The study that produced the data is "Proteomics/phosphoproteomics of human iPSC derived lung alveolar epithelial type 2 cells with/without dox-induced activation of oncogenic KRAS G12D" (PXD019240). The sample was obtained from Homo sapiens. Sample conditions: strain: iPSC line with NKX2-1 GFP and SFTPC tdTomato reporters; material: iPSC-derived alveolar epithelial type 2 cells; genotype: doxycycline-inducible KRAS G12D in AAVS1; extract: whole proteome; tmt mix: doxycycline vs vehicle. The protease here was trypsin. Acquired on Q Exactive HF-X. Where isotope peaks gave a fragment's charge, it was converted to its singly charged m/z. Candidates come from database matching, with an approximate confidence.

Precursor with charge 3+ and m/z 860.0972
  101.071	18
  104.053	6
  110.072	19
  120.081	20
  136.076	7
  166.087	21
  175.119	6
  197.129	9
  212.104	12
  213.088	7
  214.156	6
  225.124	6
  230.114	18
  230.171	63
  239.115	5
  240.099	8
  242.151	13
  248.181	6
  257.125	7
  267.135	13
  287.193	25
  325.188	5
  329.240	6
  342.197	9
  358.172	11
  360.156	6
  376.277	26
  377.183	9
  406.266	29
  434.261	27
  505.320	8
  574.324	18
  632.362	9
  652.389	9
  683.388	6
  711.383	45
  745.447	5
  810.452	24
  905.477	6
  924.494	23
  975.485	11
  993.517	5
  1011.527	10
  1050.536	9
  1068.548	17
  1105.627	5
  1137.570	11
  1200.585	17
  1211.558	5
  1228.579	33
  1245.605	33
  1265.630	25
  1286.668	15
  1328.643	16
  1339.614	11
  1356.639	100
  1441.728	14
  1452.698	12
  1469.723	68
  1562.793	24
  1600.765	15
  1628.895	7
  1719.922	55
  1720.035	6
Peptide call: [TMT6plex]-VMNHVNSGC[Carbamidomethyl]QLMLTQQLQTF (0.99)
PTMs: a TMT 6/10/11-plex tag on the N-terminus and carbamidomethylation on C9 | Formula: C107[13C]4H181N30[15N]O33S3 | Calculated monoisotopic mass: 2577.2705 Da | Explained intensity: 63% | Backbone bonds with an ion: 13 of 19 | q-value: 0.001 | From protein: Transcription factor Jun (JUN, P05412) | Residues: 312-331 | Protein's organism: Homo sapiens | Precursor neutral mass: 2577.270 Da | Residues the ladder does not order: M2-N3, L13-Q18
Peaks accounted for:
  101.071	18 imm. Q
  104.053	6 imm. M
  110.072	19 imm. H
  120.081	20 imm. F
  136.076	7 n/a
  166.087	21 y(1)
  175.119	6 n/a
  197.129	9 n/a
  212.104	12 int(TQ-H2O)
  213.088	7 n/a
  214.156	6 int(QL-CO)
  225.124	6 n/a
  230.114	18 int(TQ)
  230.171	63 cleaved tag
  239.115	5 n/a
  240.099	8 n/a
  242.151	13 int(QL)
  248.181	6 n/a
  257.125	7 int(QQ)
  267.135	13 y(2)
  287.193	25 n/a
  325.188	5 n/a
  329.240	6 b(1)
  342.197	9 n/a
  358.172	11 int(TQQ)
  360.156	6 n/a
  376.277	26 n/a
  377.183	9 y(3)-H2O
  406.266	29 n/a
  434.261	27 n/a
  505.320	8 n/a
  574.324	18 b(3)
  632.362	9 n/a
  652.389	9 n/a
  683.388	6 a(4)
  711.383	45 b(4)
  745.447	5 n/a
  810.452	24 b(5)
  905.477	6 n/a
  924.494	23 b(6)
  975.485	11 n/a
  993.517	5 b(7)-H2O
  1011.527	10 b(7)
  1050.536	9 b(8)-H2O
  1068.548	17 b(8)
  1105.627	5 n/a
  1137.570	11 n/a
  1200.585	17 a(9)
  1211.558	5 b(9)-NH3
  1228.579	33 b(9)
  1245.605	33 n/a
  1265.630	25 n/a
  1286.668	15 n/a
  1328.643	16 a(10)
  1339.614	11 b(10)-NH3
  1356.639	100 b(10)
  1441.728	14 a(11)
  1452.698	12 b(11)-NH3
  1469.723	68 b(11)
  1562.793	24 n/a
  1600.765	15 b(12)
  1628.895	7 n/a
  1719.922	55 n/a
  1720.035	6 n/a